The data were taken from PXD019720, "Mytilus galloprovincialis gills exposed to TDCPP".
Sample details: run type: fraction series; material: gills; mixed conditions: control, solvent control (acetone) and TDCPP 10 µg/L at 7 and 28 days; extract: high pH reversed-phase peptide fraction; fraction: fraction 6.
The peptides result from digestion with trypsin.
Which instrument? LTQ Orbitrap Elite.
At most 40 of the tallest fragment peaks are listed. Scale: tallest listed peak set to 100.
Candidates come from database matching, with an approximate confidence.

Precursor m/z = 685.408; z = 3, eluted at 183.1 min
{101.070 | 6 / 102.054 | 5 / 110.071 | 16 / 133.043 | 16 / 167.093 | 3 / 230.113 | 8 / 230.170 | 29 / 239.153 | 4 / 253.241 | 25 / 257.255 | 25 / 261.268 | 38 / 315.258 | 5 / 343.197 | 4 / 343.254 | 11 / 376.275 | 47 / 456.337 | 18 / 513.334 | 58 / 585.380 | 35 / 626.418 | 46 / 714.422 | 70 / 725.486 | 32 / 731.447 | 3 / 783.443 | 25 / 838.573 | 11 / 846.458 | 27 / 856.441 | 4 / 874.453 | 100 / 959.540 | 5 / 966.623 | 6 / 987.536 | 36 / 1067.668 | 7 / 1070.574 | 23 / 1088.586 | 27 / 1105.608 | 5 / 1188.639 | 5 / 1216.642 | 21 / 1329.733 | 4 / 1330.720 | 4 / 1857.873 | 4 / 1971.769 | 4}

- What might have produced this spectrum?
  (+229.16)-LIEEC(+57.02)ITQIVLHK(+229.16) (confidence 99%)

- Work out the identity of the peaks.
  376.28 y1 +K(+229.16)
513.33 y2 +H
626.42 y3 +L
725.49 y4 +V
838.57 y5 +I
966.62 y6 +Q
1067.67 y7 +T
343.25 b1 +(+229.16)-L
456.34 b2 +I
585.38 b3 +E
714.42 b4 +E
874.45 b5 +C(+57.02)
987.54 b6 +I
1088.59 b7 +T
1216.64 b8 +Q
1329.73 b9 +I
856.44 b5-18
1070.57 b7-18
315.26 a1
846.46 a5
959.54 a6
230.11 internal TQ
343.20 internal ITQ
101.07 immonium Q
102.05 immonium E
110.07 immonium H
133.04 immonium C(cam)
230.17 tag ion

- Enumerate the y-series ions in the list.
  y1, y2, y3, y4, y5, y6 and y7.

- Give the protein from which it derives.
  Diaphanous 2 (MGAL_10B076882, A0A8B6H362), residues 388 to 400.

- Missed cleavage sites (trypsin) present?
  No, none.